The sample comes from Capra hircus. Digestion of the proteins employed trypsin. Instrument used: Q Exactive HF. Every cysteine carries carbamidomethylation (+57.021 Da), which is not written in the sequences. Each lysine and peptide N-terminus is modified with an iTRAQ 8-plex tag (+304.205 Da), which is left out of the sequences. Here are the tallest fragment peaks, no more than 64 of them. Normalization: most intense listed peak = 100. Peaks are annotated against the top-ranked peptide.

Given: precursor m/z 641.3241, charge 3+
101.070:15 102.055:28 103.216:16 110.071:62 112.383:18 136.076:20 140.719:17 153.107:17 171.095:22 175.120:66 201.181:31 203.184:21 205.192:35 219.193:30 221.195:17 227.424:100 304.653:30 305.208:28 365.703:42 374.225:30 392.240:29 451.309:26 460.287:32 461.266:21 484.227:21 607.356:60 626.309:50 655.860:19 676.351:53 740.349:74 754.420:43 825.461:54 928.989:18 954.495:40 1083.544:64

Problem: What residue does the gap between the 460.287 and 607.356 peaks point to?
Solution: The interval measures 147.069 and matches phenylalanine (F), residue mass 147.068.

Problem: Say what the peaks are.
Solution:
m/z 175.120: y1 +R
m/z 460.287: y4 +TLA
m/z 607.356: y5 +F
m/z 754.420: y6 +F
m/z 825.461: y7 +A
m/z 954.495: y8 +E
m/z 1083.544: y9 +E
m/z 392.240: b1 +S
m/z 626.309: b3 +SM(ox)
m/z 740.349: b4 +N
m/z 461.266: b2-H2O
m/z 676.351: b4-CH4SO
m/z 102.055: immonium E

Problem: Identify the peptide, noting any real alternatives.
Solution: SSM(ox)NVEEAFFTLAR (0.99)